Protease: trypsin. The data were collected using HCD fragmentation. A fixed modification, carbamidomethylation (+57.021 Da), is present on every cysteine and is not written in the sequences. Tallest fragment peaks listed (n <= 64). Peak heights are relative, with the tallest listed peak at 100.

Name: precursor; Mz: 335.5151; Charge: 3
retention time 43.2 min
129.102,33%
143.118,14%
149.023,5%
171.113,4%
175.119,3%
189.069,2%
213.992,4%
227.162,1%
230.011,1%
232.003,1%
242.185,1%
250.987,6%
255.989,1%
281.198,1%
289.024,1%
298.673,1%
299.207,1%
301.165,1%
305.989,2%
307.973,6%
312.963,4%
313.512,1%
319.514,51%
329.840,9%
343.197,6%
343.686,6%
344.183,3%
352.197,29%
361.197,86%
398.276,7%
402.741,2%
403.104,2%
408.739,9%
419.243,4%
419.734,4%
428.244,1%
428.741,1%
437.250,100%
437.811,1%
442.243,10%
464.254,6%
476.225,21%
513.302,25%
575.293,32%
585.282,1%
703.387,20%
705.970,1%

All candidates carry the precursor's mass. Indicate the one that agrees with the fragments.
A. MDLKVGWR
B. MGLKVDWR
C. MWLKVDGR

MGLKVDWR, choice B. Match counts for b and y ions: 3 for A, 9 for B and 2 for C.

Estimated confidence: 0.99
Annotation: GL-CO internal 143.118 | GL internal 171.113 | y1 175.119 | b2 189.069 | LK internal 242.185 | GLK internal 299.207 | p-NH3 3+ 329.840 | KVD internal 343.197 | y5-NH3 2+ 343.686 | y5 2+ 352.197 | y2 361.197 | GLKV internal 398.276 | y6 2+ 408.739 | y7-H2O 2+ 428.244 | y7-NH3 2+ 428.741 | y7 2+ 437.250 | y3 476.225 | y4 575.293 | y5 703.387